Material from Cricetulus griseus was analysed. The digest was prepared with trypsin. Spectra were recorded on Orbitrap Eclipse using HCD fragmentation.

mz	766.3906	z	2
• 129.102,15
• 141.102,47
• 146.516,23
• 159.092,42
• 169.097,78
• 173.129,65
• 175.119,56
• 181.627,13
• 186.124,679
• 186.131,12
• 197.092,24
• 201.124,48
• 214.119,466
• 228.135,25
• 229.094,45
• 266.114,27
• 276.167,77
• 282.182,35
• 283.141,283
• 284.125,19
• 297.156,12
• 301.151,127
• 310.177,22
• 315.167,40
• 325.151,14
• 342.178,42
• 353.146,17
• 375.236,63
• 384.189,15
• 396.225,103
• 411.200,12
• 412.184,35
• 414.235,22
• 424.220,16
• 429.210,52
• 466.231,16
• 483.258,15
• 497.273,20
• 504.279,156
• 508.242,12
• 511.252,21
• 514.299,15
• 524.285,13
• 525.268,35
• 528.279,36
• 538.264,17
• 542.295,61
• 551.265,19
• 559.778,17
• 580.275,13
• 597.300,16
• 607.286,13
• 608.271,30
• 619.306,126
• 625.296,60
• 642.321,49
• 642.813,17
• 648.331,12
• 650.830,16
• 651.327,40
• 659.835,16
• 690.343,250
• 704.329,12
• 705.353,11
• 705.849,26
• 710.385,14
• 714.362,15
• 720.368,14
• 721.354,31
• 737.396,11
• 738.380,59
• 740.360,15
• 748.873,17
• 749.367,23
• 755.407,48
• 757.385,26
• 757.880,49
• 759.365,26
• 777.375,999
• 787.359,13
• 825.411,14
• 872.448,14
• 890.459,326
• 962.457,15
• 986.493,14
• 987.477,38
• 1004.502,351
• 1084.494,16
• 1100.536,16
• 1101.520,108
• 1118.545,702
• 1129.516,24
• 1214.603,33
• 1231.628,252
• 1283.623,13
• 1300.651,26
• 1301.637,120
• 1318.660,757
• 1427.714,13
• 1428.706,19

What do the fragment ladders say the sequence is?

Since the precursor at m/z 766.3906 has charge 2+, its neutral mass is 1530.767 Da.

The y ions, taken from the C-terminus, build up from water plus a proton (19.018):
y1 175.119: +156.101 = R
y2 276.167: +101.048 = T
y3 375.236: +99.069 = V
y4 504.279: +129.043 = E
y5 619.306: +115.027 = D
y6 690.343: +71.037 = A
y7 777.375: +87.032 = S
y8 890.459: +113.084 = L/I
y9 1004.502: +114.043 = N
y10 1118.545: +114.043 = N
y11 1231.628: +113.083 = L/I
y12 1318.660: +87.032 = S
From the last y ion to the intact peptide (MH+): 213.11 = maybe G + R, or N + V; order not shown

b ions, from the N-terminus, starting at a proton (1.007):
b2 214.119: +213.112 = maybe G + R, or N + V; order not shown
b3 301.151: +87.032 = S
b4 414.235: +113.084 = L/I
b5 528.279: +114.044 = N
b6 642.321: +114.042 = N
b7 755.407: +113.086 = L/I

Combined: <gap 213.112>SLNNLSADEVTR. These steps give only the mass of each gap. Read L as L or I.

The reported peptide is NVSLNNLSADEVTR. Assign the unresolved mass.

NV weighs 213.111, for the gap of 213.112.
The whole peptide comes to 1530.764 Da, against 1530.767 measured.

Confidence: 0.99
Peak identities:
| m/z | ion |
|---|---|
| 173.129 | internal SL-CO |
| 175.119 | y1 |
| 186.124 | a2 |
| 197.092 | b2-NH3 |
| 201.124 | internal SL |
| 214.119 | b2 |
| 228.135 | internal LN |
| 229.094 | internal NN |
| 276.167 | y2 |
| 283.141 | b3-H2O |
| 284.125 | b3-NH3 |
| 297.156 | internal SLN-H2O |
| 301.151 | b3 |
| 315.167 | internal SLN |
| 342.178 | internal LNN |
| 375.236 | y3 |
| 396.225 | b4-H2O |
| 414.235 | b4 |
| 429.210 | internal SLNN |
| 504.279 | y4 |
| 511.252 | b5-NH3 |
| 528.279 | b5 |
| 551.265 | y10-NH3 2+ |
| 559.778 | y10 2+ |
| 619.306 | y5 |
| 625.296 | b6-NH3 |
| 642.321 | b6 |
| 650.830 | y12-H2O 2+ |
| 651.327 | y12-NH3 2+ |
| 659.835 | y12 2+ |
| 690.343 | y6 |
| 737.396 | b7-H2O |
| 738.380 | b7-NH3 |
| 755.407 | b7 |
| 757.385 | prec-H2O 2+ |
| 757.880 | prec-NH3 2+ |
| 759.365 | y7-H2O |
| 777.375 | y7 |
| 825.411 | b8-NH3 |
| 872.448 | y8-H2O |
| 890.459 | y8 |
| 986.493 | y9-H2O |
| 987.477 | y9-NH3 |
| 1004.502 | y9 |
| 1100.536 | y10-H2O |
| 1101.520 | y10-NH3 |
| 1118.545 | y10 |
| 1214.603 | y11-NH3 |
| 1231.628 | y11 |
| 1300.651 | y12-H2O |
| 1301.637 | y12-NH3 |
| 1318.660 | y12 |